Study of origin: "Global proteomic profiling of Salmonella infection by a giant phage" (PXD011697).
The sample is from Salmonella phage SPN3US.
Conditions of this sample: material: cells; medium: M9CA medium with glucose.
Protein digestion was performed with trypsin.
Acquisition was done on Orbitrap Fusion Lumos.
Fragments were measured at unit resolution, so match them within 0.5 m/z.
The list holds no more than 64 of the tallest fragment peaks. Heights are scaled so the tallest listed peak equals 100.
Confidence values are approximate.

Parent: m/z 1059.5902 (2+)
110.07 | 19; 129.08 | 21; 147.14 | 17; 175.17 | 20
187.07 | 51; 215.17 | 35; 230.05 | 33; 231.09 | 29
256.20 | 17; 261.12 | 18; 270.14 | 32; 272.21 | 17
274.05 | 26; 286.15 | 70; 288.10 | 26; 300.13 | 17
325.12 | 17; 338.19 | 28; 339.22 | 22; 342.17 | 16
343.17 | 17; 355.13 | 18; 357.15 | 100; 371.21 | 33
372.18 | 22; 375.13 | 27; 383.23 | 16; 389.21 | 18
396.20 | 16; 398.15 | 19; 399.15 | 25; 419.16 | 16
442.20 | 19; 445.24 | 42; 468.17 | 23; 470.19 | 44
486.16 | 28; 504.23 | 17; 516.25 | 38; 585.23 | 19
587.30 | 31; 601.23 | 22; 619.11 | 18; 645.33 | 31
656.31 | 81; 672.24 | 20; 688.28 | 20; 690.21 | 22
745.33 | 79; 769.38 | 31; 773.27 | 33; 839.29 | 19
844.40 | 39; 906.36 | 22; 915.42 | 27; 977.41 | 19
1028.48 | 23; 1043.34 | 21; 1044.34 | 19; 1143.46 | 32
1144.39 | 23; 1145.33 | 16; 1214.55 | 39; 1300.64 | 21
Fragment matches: 147.14 -> y1, 261.12 -> y2, 389.21 -> y3, 656.31 -> y6, 769.38 -> y7, 906.36 -> y8, 977.41 -> y9, 1300.64 -> y12, 215.17 -> b2, 286.15 -> b3, 357.15 -> b4, 470.19 -> b5, 915.42 -> b9, 1028.48 -> b10, 129.08 -> y1-H2O, 371.21 -> y3-H2O, 187.07 -> a2, 442.20 -> a5, 110.07 -> immonium H
Leading candidate: DVAALYANPLLAHLPAVQNK - 0.99
Mods: none
Formula: C97H156N26O27
Calculated monoisotopic mass: 2117.1633 Da
Intensity explained: 37%
Bonds covered: 14 of 19
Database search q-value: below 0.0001
Precursor neutral mass: 2117.166 Da